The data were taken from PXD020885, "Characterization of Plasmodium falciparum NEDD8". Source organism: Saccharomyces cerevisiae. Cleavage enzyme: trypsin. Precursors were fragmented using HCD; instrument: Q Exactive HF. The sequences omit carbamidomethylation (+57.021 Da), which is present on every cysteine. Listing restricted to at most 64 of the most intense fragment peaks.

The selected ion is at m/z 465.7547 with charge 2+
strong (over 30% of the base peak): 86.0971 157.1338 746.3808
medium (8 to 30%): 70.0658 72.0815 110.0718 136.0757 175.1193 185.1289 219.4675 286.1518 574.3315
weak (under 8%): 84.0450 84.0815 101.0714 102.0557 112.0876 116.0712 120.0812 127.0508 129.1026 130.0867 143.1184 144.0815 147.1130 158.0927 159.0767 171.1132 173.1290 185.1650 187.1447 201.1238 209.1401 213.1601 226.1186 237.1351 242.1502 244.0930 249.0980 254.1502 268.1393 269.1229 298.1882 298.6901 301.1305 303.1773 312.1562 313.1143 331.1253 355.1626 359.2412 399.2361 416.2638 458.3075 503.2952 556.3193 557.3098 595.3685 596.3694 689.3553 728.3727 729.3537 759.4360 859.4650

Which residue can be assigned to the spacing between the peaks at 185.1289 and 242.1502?
Measured gap 57.0213 versus residue mass 57.0215: a match to glycine (G).

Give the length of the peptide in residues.
9 amino acid residues.

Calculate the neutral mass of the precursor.
With 1.00728 as the proton mass, (m/z − 1.00728) × 2 = 929.495 Da.

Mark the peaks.
175.12 = y1, 303.18 = y2, 416.26 = y3, 503.30 = y4, 574.33 = y5, 689.36 = y6, 746.38 = y7, 859.47 = y8, 185.13 = b2, 242.15 = b3, 158.09 = y1-NH3, 286.15 = y2-NH3, 399.24 = y3-NH3, 556.32 = y5-H2O, 557.31 = y5-NH3, 728.37 = y7-H2O, 729.35 = y7-NH3, 157.13 = a2, 143.12 = int. LG-CO, 159.08 = int. AS, 171.11 = int. LG, 173.13 = int. SL-CO, 201.12 = int. SL, 244.09 = int. GDA, 331.13 = int. GDAS, 84.05 = Imm-Q-NH3, 86.10 = Imm-L/I, 101.07 = Imm-Q, 112.09 = Imm-R-NH3

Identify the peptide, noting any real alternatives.
ALGDASLQR (prob. 99%)

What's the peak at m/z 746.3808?
mz=746.3808; ion=y7; description=the last 7 residues (GDASLQR), charge 1+

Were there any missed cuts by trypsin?
None were missed.

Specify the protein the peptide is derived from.
Coatomer subunit beta' (SEC27, P41811), residues 686 to 694.